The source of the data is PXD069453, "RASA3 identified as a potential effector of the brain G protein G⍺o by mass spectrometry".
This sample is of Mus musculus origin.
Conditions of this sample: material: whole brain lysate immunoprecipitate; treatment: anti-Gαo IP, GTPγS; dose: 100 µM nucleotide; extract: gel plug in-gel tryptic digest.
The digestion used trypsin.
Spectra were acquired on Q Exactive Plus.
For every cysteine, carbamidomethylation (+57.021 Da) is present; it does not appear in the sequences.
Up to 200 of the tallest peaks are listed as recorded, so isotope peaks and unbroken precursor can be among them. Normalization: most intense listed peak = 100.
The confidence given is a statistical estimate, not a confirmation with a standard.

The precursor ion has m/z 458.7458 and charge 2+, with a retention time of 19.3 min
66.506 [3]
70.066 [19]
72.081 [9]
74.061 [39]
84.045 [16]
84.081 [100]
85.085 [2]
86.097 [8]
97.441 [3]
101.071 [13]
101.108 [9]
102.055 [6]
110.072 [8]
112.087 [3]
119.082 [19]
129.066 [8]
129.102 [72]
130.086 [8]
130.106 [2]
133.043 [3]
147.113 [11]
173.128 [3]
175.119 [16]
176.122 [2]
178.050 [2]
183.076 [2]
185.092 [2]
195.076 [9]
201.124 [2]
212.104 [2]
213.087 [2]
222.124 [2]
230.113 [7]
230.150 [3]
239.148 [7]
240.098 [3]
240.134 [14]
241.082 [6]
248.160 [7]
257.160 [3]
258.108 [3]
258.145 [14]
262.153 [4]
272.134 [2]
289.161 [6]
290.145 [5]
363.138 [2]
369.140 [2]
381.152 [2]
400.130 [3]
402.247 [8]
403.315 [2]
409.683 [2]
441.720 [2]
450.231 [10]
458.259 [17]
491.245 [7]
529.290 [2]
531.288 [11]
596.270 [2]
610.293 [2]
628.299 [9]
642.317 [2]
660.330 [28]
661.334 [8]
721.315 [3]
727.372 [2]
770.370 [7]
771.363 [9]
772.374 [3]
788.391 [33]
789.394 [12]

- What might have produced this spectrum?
  KQEELNR (99%)

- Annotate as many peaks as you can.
  K-NH3 immonium (84.081); y6+ (788.391); y5+ (660.330); E-H2O immonium (84.045); y1+ (175.119); b2-NH3+ (240.134); Q immonium (101.071); y6+ iso1 (789.394); y4+ (531.288); precursor-NH3++ (450.231); y6-NH3+ (771.363); a1+ (101.108); y5+ iso1 (661.334); y3+ (402.247); L/I immonium (86.097); b2-H2O+ (239.148); y2+ (289.161); E immonium (102.055); R-NH3 immonium (112.087); b2+ (257.160); y5-H2O+ (642.317); y2-NH3+ (272.134); y1+ iso1 (176.122); K-NH3 immonium iso1 (85.085)

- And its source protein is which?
  Secretory carrier-associated membrane protein 3 (Scamp3, O35609), residues 104 to 110 (shared; other genes: 1).

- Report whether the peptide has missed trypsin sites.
  1 missed, following K1.